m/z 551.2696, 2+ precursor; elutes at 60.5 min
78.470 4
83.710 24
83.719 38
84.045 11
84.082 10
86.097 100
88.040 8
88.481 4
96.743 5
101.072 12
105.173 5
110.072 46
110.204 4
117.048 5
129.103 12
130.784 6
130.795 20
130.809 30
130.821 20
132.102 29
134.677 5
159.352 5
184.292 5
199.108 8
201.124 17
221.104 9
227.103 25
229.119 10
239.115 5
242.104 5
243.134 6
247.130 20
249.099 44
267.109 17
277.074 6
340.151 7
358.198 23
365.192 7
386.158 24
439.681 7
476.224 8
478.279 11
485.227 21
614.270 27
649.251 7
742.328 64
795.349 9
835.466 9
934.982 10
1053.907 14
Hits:
1. (-17.03)-QHHVEQLDL (firm, 99%)
Mods: cyclisation to pyroglutamate on the N-terminus
Elemental formula: C48H72N14O16
Explained intensity: 51%
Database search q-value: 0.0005
Protein: ATP-binding cassette sub-family F member 3 (ABCF3, Q9NUQ8)
Position in protein: 562-570
Species: Homo sapiens
Observed mass: 1100.525 Da
Order taken from the database: Q1-H2
Interpreted peaks: 84.045 a1 | 86.097 imm. L/I | 88.040 imm. D | 101.072 imm. Q | 110.072 imm. H | 132.102 y1 | 221.104 a2 | 229.119 y2-H2O | 247.130 y2 | 249.099 b2 | 386.158 b3 | 485.227 b4 | 614.270 b5 | 742.328 b6

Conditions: Derived from Homo sapiens. Recorded for this sample: material: leukemic blasts; clinical group: acute myeloid leukemia; extract: MHC class I peptides. The samples were not digested with a protease. Run on Q Exactive HF.